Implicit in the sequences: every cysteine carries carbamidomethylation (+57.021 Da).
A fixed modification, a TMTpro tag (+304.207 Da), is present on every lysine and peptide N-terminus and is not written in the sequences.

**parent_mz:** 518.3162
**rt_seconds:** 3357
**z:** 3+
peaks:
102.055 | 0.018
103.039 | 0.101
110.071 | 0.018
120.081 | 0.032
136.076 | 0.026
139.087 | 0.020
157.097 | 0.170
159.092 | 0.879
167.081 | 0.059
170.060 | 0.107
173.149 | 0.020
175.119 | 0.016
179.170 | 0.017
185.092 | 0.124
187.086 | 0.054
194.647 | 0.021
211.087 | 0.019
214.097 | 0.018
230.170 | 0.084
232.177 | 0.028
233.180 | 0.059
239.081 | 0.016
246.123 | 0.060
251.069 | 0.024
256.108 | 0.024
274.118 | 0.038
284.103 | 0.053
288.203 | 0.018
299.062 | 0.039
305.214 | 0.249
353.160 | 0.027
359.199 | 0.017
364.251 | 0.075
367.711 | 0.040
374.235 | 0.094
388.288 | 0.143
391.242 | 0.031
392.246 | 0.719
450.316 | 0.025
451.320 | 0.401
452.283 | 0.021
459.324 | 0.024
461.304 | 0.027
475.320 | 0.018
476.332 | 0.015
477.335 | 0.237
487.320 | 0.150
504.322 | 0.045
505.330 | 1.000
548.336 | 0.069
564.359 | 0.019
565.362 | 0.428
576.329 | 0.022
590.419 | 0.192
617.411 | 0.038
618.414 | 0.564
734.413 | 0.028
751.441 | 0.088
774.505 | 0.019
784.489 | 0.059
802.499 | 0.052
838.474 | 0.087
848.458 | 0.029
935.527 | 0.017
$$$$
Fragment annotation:
| m/z | ion |
|---|---|
| 451.320 | y1 +K |
| 565.362 | y2 +N |
| 751.441 | y3 +W |
| 838.474 | y4 +S |
| 935.527 | y5 +P |
| 392.246 | b1 +S |
| 505.330 | b2 +L |
| 618.414 | b3 +I |
| 802.499 | b5 +PS |
| 548.336 | y2-NH3 |
| 734.413 | y3-NH3 |
| 367.711 | y3-NH3^2 |
| 487.320 | b2-H2O |
| 784.489 | b5-H2O |
| 364.251 | a1 |
| 477.335 | a2 |
| 590.419 | a3 |
| 774.505 | a5 |
| 157.097 | int(PS-CO) |
| 167.081 | int(PS-H2O) |
| 185.092 | int(PS) |
| 246.123 | int(SW-CO) |
| 256.108 | int(SW-H2O) |
| 274.118 | int(SW) |
| 159.092 | W immonium |
| 305.214 | intact tag |
Best match: SLIPSWNK [99%]
Formula: C60[13C]14H119N13[15N]4O18
Bond coverage: 7 of 7
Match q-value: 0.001
Protein match: Prolyl 3-hydroxylase OGFOD1 (OGFOD1, Q8N543)
Location: 199-206
Precursor neutral mass: 1551.927 Da

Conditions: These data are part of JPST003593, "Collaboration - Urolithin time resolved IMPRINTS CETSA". In terms of species, the sample is from Homo sapiens. The sample: strain: HEK293; material: cells; fraction: 2. Digestion protease: trypsin. How were the spectra acquired? On Q Exactive, using HCD.